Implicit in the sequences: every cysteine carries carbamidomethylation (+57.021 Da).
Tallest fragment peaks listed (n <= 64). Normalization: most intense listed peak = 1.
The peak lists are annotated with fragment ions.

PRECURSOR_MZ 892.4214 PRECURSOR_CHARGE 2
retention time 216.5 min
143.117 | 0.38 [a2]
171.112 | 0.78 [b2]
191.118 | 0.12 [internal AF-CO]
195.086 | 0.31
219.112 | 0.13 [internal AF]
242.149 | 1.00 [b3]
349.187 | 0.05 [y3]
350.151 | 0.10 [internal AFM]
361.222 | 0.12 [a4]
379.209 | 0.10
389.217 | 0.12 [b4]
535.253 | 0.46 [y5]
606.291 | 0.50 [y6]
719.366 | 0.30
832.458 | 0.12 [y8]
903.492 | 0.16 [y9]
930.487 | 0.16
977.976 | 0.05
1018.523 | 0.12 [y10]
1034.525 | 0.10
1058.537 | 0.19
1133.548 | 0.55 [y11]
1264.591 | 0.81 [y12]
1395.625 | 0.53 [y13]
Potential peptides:
#1 AVAFMMDDALLAGEMAK | 99%
Mods: none
Calculated mass: 1782.8354 Da
Precursor error: -4.0 ppm
Matched intensity: 83%
Bond coverage: 11 of 16
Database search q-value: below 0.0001
Organism: Pseudomonas putida
Precursor neutral mass: 1782.828 Da
Residues the ladder does not order: A1-V2, G13-E14, M15-K17

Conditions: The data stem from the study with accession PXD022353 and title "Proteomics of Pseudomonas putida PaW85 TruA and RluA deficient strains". Origin (species): Pseudomonas putida KT2440. Experimental condition: strain: PaW85 (KT2440 isogenic); material: whole cells; genotype: rluA deletion; medium: M9 glucose + casamino acids; time: mid-log phase. Digestion was done with trypsin. MS used: LTQ Orbitrap XL.